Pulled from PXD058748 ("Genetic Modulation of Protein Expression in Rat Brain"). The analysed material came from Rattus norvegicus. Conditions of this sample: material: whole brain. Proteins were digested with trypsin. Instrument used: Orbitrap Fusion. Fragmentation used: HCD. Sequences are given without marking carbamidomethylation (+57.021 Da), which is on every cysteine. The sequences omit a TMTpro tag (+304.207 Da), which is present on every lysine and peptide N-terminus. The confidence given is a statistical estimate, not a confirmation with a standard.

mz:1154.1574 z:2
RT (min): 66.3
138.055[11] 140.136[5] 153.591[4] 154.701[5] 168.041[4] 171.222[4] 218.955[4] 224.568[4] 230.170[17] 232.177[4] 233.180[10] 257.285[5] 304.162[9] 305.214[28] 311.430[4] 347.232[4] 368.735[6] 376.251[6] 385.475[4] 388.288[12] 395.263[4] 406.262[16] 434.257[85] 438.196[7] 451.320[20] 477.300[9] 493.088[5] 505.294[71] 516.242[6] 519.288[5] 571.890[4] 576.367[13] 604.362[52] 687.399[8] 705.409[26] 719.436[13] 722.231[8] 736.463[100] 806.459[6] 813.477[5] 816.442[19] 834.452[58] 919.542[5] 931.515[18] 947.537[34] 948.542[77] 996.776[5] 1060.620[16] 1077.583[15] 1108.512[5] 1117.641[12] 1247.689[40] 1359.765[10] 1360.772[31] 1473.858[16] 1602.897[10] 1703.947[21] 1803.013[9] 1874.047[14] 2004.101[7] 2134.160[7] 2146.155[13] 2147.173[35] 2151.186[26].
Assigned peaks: y1 +K (451.320), y3 +RE (736.463), y5 +PD (948.542), y6 +E (1077.583), y8 +GI (1247.689), y9 +L (1360.772), y10 +I (1473.858), y11 +E (1602.897), y12 +T (1703.947), y13 +V (1803.013), y14 +A (1874.047), b1 +E (434.257), b2 +A (505.294), b3 +V (604.362), b4 +T (705.409), b5 +E (834.452), b6 +I (947.537), b7 +L (1060.620), b8 +G (1117.641), b10 +IE (1359.765), y3-NH3 (719.436), y5-NH3 (931.515), b4-H2O (687.399), b5-H2O (816.442), a1 (406.262), a2 (477.300), a3 (576.367), a5 (806.459), a6 (919.542), tag ion (305.214)
Suggested sequence: EAVTEILGIEPDREK
Chance of being right: 99%
Alternative assignments: none
Formula: C89[13C]14H173N21[15N]4O33
Calculated monoisotopic mass: 2306.2979 Da
Error: +1.0 ppm
Intensity explained: 76%
Measured neutral mass: 2306.300 Da